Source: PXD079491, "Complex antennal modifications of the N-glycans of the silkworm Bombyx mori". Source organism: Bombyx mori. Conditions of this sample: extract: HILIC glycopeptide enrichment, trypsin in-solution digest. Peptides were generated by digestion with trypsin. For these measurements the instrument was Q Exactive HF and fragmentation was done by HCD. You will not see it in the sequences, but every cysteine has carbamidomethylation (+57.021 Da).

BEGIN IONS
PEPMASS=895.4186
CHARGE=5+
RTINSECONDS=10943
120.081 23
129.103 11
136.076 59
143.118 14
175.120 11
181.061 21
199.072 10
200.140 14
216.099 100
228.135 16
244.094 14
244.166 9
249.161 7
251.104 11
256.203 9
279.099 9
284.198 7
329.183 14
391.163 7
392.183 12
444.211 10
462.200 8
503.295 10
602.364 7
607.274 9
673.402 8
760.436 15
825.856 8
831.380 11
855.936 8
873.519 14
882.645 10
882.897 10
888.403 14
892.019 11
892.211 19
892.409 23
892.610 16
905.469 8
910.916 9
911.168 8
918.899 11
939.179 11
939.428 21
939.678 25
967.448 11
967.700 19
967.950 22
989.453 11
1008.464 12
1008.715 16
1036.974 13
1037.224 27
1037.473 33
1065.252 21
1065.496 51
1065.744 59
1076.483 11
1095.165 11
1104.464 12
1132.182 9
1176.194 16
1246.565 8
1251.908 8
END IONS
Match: SQLDYLNLDQSGFDALKDELSFHWGEHNHSTGPGSSPCAR
Chance of being right: 0.90
Modified residues: only the fixed ones | Monoisotopic mass: 4472.0152 Da | Matched intensity: 34% | Observed mass: 4472.057 Da | Order taken from the database: S1-Q2, N7-L8, D9-Q10, S11-H23, G25-H29, P33-A39
Assigned peaks: {"175.120": "y1", "831.380": "y8", "888.403": "y9", "989.453": "y10", "1076.483": "y11", "825.856": "y16(2+)", "918.899": "y17(2+)", "1095.165": "y30(3+)", "1176.194": "y32(3+)", "1251.908": "y34(3+)", "216.099": "b2", "329.183": "b3", "444.211": "b4", "607.274": "b5", "199.072": "b2-NH3", "391.163": "internal GFDA", "392.183": "internal LDY", "120.081": "imm(F)", "136.076": "imm(Y)"}